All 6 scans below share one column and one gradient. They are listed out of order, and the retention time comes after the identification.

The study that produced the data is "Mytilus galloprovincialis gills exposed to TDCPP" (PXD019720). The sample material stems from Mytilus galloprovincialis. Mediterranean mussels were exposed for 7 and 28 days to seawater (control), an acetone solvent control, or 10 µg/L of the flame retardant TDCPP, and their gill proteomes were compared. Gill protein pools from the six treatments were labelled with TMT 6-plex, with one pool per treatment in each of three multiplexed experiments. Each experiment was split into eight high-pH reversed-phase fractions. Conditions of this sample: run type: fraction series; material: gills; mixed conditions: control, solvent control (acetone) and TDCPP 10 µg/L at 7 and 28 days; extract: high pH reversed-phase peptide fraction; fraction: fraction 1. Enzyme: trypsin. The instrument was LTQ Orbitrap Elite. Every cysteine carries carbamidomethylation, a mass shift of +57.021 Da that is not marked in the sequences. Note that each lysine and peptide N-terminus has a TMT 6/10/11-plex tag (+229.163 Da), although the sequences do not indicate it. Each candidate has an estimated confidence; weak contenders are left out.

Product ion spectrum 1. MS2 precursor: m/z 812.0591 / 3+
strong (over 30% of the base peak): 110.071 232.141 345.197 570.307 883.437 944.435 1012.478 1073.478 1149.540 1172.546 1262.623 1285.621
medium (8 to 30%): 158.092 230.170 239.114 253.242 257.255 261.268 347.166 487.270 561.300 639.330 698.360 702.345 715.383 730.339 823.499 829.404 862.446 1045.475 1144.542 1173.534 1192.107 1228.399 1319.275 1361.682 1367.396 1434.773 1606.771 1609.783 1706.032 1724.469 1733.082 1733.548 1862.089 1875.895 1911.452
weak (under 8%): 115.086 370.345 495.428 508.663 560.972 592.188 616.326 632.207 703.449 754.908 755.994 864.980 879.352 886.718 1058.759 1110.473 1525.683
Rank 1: DPQCVDEVLHEGQHTIDGR, probability 0.99
Peak identities: {"232.141": "y2", "347.166": "y3", "561.300": "y5", "698.360": "y6", "883.437": "y8", "1012.478": "y9", "1149.540": "y10", "1262.623": "y11", "1361.682": "y12", "345.197": "b1", "570.307": "b3", "730.339": "b4", "829.404": "b5", "944.435": "b6", "1073.478": "b7", "1172.546": "b8", "1285.621": "b9", "158.092": "y1-NH3", "702.345": "a4", "1045.475": "a7", "1144.542": "a8", "239.114": "HT internal", "110.071": "immonium H", "230.170": "tag ion"}
Retention time: 117.5 min

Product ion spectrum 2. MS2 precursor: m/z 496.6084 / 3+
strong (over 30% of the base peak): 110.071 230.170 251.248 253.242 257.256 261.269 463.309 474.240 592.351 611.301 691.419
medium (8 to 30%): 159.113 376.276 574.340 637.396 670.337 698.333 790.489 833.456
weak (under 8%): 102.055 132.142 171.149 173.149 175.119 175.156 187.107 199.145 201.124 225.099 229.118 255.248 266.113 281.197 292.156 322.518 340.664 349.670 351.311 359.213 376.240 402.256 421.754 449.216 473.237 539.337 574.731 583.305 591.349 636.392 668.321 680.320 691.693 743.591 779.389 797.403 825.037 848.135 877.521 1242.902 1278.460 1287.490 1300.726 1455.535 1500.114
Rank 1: EDHSVVESK, probability 0.99
Peak identities: {"376.276": "y1", "463.309": "y2", "592.351": "y3", "691.419": "y4", "790.489": "y5", "877.521": "y6", "359.213": "b1", "474.240": "b2", "611.301": "b3", "698.333": "b4", "349.670": "b4++", "797.403": "b5", "574.340": "y3-H2O", "680.320": "b4-H2O", "340.664": "b4-H2O++", "779.389": "b5-H2O", "583.305": "a3", "670.337": "a4", "159.113": "SV-CO internal", "171.149": "VV-CO internal", "187.107": "SV internal", "199.145": "VV internal", "201.124": "VE-CO internal", "225.099": "HS internal", "229.118": "VE internal", "102.055": "immonium E", "110.071": "immonium H", "230.170": "tag ion"}
Retention time: 47.5 min

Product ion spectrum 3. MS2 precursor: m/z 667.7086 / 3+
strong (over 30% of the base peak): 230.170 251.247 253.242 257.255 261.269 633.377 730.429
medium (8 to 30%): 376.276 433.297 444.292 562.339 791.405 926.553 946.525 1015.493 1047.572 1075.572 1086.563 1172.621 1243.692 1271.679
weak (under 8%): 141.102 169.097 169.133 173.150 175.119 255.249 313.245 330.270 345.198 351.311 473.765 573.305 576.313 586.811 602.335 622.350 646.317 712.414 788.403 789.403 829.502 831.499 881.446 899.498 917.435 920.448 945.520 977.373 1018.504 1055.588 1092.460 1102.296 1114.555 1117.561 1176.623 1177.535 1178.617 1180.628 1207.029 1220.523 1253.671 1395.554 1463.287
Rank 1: DKEDEPVPAEGK, probability 0.99
Peak identities: {"376.276": "y1", "433.297": "y2", "562.339": "y3", "633.377": "y4", "730.429": "y5", "829.502": "y6", "926.553": "y7", "1055.588": "y8", "345.198": "b1", "831.499": "b3", "946.525": "b4", "473.765": "b4++", "1075.572": "b5", "1172.621": "b6", "586.811": "b6++", "1271.679": "b7", "712.414": "y5-H2O", "1253.671": "b7-H2O", "1047.572": "a5", "1243.692": "a7", "602.335": "KED internal", "230.170": "tag ion"}
Retention time: 73.7 min

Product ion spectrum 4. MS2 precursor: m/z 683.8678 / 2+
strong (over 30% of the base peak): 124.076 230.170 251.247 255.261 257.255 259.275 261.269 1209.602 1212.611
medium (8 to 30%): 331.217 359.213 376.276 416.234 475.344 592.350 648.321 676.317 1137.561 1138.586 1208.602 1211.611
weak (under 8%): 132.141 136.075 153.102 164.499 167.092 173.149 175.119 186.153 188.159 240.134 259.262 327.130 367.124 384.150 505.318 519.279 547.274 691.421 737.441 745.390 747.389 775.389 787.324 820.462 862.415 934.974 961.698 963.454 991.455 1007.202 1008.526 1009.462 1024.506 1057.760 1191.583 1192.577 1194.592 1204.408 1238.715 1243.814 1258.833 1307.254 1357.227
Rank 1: EGMEVSEK, probability 0.99
Peak identities: {"376.276": "y1", "505.318": "y2", "592.350": "y3", "691.421": "y4", "820.462": "y5", "1008.526": "y7", "359.213": "b1", "416.234": "b2", "547.274": "b3", "676.317": "b4", "775.389": "b5", "862.415": "b6", "991.455": "b7", "331.217": "a1", "519.279": "a3", "648.321": "a4", "747.389": "a5", "230.170": "tag ion"}
Retention time: 75.0 min

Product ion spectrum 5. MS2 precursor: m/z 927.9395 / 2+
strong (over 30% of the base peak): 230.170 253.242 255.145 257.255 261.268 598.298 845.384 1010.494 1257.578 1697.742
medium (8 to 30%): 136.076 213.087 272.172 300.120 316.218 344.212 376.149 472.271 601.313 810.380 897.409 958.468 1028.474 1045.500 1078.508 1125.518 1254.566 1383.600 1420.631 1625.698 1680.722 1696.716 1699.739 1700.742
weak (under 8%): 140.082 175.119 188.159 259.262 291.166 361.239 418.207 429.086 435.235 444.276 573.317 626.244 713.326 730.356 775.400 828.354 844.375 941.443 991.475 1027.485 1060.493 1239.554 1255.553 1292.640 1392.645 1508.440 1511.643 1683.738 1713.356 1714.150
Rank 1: NQEEDISPDYYPR, probability 0.99
Peak identities: {"175.119": "y1", "272.172": "y2", "435.235": "y3", "598.298": "y4", "713.326": "y5", "810.380": "y6", "897.409": "y7", "1010.494": "y8", "1125.518": "y9", "1254.566": "y10", "1383.600": "y11", "344.212": "b1", "472.271": "b2", "601.313": "b3", "730.356": "b4", "845.384": "b5", "958.468": "b6", "1045.500": "b7", "1257.578": "b9", "1420.631": "b10", "255.145": "y2-NH3", "418.207": "y3-NH3", "828.354": "b5-NH3", "941.443": "b6-NH3", "1027.485": "b7-H2O", "1028.474": "b7-NH3", "316.218": "a1", "444.276": "a2", "573.317": "a3", "1392.645": "a10", "213.087": "PD internal", "300.120": "SPD internal", "376.149": "PDY internal", "136.076": "immonium Y", "230.170": "tag ion"}
Retention time: 99.5 min

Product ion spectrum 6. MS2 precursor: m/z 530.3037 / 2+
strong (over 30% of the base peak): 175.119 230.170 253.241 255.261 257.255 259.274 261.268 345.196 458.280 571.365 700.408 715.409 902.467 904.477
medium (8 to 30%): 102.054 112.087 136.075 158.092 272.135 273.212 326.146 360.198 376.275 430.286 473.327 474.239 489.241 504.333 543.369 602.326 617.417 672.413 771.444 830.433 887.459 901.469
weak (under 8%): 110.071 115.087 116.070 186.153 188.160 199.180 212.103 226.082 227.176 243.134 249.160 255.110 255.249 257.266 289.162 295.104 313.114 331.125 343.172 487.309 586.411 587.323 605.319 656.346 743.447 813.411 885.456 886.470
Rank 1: DLIEANR, probability 0.99
Peak identities: {"175.119": "y1", "289.162": "y2", "360.198": "y3", "489.241": "y4", "602.326": "y5", "715.409": "y6", "345.196": "b1", "458.280": "b2", "571.365": "b3", "700.408": "b4", "771.444": "b5", "158.092": "y1-NH3", "272.135": "y2-NH3", "343.172": "y3-NH3", "430.286": "a2", "543.369": "a3", "672.413": "a4", "743.447": "a5", "102.054": "immonium E", "112.087": "immonium R-NH3", "230.170": "tag ion"}
Retention time: 71.1 min